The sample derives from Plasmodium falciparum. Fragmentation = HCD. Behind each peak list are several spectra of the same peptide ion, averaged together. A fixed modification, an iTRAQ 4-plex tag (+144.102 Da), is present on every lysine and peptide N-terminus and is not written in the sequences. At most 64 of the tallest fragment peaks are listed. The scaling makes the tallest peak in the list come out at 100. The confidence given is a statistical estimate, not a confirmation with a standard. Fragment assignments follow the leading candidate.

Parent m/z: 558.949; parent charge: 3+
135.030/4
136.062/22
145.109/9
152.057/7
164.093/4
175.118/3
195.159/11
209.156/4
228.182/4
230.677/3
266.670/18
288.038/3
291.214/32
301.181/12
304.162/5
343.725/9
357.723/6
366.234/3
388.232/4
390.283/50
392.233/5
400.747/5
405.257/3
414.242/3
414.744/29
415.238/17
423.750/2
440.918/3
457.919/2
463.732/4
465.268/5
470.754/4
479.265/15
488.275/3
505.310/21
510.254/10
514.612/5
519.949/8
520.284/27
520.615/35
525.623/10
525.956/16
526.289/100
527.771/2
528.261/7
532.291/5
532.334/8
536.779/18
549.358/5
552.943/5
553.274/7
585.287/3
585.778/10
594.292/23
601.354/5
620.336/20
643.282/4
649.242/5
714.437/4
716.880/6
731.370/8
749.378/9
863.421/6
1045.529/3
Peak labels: 291.21 = y(1) +K, 390.28 = y(2) +V, 505.31 = y(3) +D, 620.34 = y(4) +D, 749.38 = y(5) +E, 863.42 = y(6) +N, 209.16 = b(1)++ +K, 532.33 = b(2) +D, 266.67 = b(2)++, 463.73 = b(5)++ +S[Phospho]LN, 643.28 = b(8)++ +EDD, 731.37 = y(5)-H2O, 1045.53 = y(8)-H3PO4, 601.35 = b(3)-H3PO4, 301.18 = b(3)-H3PO4++, 714.44 = b(4)-H3PO4, 357.72 = b(4)-H3PO4++, 414.74 = b(5)-H3PO4++, 479.27 = b(6)-H3PO4++, 536.78 = b(7)-H3PO4++, 594.29 = b(8)-H3PO4++, 526.29 = precursor-H3PO4+++, 552.94 = precursor-H2O+++, 553.27 = precursor-NH3+++, 145.11 = intact tag, 415.24 = b(5)-H3PO4++ isotope
Proposed peptides: {"KDS[Phospho]LNEDDVK": 0.99}
Mods: phosphorylation on S3
Elemental formula: C59[13C]9H116N16[15N]3O27P
Matched intensity: 62%
Source protein: Trophozoite exported protein 1 (TEX1, Q6LFN2)
Species: Plasmodium falciparum